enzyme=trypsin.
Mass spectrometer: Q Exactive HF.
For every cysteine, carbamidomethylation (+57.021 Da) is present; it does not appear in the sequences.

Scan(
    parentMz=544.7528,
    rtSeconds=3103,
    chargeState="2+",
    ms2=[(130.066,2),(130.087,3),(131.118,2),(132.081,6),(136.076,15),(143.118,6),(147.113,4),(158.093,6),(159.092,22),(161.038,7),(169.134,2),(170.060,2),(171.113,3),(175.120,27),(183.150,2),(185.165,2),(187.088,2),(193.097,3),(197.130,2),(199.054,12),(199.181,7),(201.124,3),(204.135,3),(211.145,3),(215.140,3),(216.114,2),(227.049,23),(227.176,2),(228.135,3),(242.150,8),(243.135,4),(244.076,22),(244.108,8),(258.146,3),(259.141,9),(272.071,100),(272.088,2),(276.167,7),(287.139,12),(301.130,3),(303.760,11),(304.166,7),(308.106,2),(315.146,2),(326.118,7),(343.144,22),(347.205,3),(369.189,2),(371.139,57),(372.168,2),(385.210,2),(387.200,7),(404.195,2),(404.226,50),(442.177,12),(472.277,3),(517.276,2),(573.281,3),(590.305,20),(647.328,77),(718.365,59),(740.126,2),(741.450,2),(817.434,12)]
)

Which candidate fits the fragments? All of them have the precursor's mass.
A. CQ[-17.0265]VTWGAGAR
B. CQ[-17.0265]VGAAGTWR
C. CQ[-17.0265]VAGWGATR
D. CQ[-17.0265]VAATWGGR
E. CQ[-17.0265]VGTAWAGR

It's C: CQ[-17.0265]VAGWGATR. Looking at matched b and y ions, we get 5 for A, 6 for B, 11 for C, 7 for D and 5 for E.

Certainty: 90%
Fragment ions:
mz,ion
175.120,y(1)
276.167,y(2)
347.205,y(3)
404.226,y(4)
590.305,y(5)
647.328,y(6)
718.365,y(7)
817.434,y(8)
272.071,b(2)
371.139,b(3)
442.177,b(4)
158.093,y(1)-NH3
259.141,y(2)-NH3
387.200,y(4)-NH3
573.281,y(5)-NH3
244.076,a(2)
343.144,a(3)
143.118,int(VA-CO)
171.113,int(VA)
216.114,int(GW-CO)
228.135,int(VAG)
244.108,int(GW)
301.130,int(GWG)
315.146,int(AGW)
372.168,int(AGWG)
159.092,immonium W